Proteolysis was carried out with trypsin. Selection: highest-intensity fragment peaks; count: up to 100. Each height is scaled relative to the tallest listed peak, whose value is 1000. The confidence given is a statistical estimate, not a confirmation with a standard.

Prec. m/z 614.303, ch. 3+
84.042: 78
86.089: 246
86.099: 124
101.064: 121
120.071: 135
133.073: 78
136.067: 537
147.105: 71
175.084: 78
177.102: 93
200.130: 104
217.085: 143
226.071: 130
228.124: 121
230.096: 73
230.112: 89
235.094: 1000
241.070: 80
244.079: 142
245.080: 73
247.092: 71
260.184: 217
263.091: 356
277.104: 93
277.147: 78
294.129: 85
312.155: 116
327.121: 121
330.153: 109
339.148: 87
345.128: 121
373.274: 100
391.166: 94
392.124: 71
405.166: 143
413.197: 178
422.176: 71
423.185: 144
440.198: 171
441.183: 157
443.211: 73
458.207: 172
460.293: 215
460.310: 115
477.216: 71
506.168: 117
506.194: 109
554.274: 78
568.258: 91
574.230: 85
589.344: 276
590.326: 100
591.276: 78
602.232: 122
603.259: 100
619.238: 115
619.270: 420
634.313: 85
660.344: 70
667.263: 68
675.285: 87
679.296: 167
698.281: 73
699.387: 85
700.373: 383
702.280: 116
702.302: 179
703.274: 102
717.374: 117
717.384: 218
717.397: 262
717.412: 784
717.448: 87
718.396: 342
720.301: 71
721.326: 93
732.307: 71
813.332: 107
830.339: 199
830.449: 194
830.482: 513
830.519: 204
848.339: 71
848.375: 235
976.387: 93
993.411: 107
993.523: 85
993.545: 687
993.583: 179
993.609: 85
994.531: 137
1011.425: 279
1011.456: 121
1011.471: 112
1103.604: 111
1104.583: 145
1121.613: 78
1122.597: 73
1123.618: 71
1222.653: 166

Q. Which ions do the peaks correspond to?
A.
ion	m/z
Imm-L/I	86.10
y3	373.27
y4	460.31
b4	506.19
y5	589.34
a5	591.28
b5-NH3	602.23
b5	619.27
y6-H2O	699.39
y6-NH3	700.37
b6-H2O	702.30
y6	717.41
y7	830.48
b7	848.38
b8-H2O	993.41
y8	993.55
b8	1011.46
y9-H2O	1103.60
y9-NH3	1104.58
y9	1121.61
y10	1222.65

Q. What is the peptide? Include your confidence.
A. DFENLTQYLQESLLK (prob. 99%)

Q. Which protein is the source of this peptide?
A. D,D-heptose 1,7-bisphosphate phosphatase (AM496_05995, A0ABD4B4T6, Helicobacter pylori), residues 66 to 80 (other genes whose proteins hold it: 1).

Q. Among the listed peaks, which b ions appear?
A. b4, b5, b7 and b8.

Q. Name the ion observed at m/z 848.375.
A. That peak, m/z 848.375, is b7: the first 7 residues (DFENLTQ), charge 1+.

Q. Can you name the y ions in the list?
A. y3, y4, y5, y6, y7, y8, y9 and y10.